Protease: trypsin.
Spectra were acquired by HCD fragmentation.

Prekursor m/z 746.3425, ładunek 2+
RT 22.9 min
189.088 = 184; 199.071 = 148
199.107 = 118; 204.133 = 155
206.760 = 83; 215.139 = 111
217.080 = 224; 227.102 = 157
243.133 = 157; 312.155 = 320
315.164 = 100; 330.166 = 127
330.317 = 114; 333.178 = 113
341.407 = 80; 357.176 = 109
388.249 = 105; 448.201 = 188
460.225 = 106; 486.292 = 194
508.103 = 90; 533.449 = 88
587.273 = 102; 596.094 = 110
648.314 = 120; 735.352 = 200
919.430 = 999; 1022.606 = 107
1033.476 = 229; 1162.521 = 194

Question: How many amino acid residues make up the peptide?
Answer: It has 14 residues.

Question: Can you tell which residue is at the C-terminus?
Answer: K (lysine).

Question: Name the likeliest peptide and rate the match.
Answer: DTLENPSSSLDEGK
Match confidence: 0.99
Also possible: none in contention

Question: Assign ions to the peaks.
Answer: 919.430 -> y(9), 312.155 -> b(3)-H2O, 1033.476 -> y(10), 217.080 -> b(2), 735.352 -> y(7), 1162.521 -> y(11), 448.201 -> y(4), 189.088 -> a(2), 243.133 -> internal LE, 204.133 -> y(2), 199.071 -> b(2)-H2O, 330.166 -> b(3), 648.314 -> y(6), 333.178 -> y(3), 215.139 -> internal TL, 357.176 -> internal LEN, 460.225 -> y(9)^2, 315.164 -> y(3)-H2O

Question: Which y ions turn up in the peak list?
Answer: y2, y3, y4, y6, y7, y9, y10 and y11.

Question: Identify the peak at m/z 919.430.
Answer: Peak at m/z 919.430, assigned y(9): the last 9 residues (PSSSLDEGK), charge 1+.